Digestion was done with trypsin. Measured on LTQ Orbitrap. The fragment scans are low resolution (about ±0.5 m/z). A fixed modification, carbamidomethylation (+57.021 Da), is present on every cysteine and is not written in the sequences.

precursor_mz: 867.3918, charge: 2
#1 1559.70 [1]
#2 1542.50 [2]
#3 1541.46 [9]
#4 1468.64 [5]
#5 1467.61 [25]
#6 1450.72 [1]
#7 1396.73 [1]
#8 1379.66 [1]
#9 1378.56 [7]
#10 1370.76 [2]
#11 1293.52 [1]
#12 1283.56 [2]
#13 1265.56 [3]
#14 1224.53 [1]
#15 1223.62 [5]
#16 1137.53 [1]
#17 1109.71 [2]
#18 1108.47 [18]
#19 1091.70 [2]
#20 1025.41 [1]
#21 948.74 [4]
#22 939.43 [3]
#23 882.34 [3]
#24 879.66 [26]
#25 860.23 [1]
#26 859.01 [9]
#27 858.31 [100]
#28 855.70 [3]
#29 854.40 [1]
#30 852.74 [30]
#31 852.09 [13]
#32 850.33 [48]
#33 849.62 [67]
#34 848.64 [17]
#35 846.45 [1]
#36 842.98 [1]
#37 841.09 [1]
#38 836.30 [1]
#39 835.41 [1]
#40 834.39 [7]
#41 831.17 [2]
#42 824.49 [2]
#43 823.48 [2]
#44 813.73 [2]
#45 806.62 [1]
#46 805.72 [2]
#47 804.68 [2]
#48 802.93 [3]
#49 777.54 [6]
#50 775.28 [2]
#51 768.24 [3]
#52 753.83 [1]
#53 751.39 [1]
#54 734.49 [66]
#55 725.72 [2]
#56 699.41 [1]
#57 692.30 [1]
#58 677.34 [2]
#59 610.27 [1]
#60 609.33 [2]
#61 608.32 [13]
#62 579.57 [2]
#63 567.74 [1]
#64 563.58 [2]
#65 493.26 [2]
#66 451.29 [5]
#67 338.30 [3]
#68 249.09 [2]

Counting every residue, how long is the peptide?
Length: 14 residues.

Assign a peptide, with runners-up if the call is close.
{"EHPFDCNGPTQIYR": "99%"}

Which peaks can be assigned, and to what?
338.30 → y2
451.29 → y3
608.32 → b5-H2O
609.33 → b5-H2O+i
734.49 → y12^2
768.24 → b6-H2O
777.54 → y6
802.93 → y13^2
834.39 → y7
835.41 → y7+i
858.31 → precursor-H2O^2
882.34 → b7-H2O
939.43 → b8-H2O
948.74 → y8
1108.47 → y9
1223.62 → y10
1224.53 → y10+i
1265.56 → b11-H2O
1370.76 → y11
1378.56 → b12-H2O
1467.61 → y12
1468.64 → y12+i
1541.46 → b13-H2O
1542.50 → b13-H2O+i

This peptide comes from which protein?
Low specificity L-threonine aldolase (GLY1, P37303), residues 353 to 366.

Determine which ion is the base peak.
That peak, m/z 858.31, is precursor-H2O^2: the whole peptide after loss of water.

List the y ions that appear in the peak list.
y2, y3, y6, y7, y8, y9, y10, y11, y12 and y13.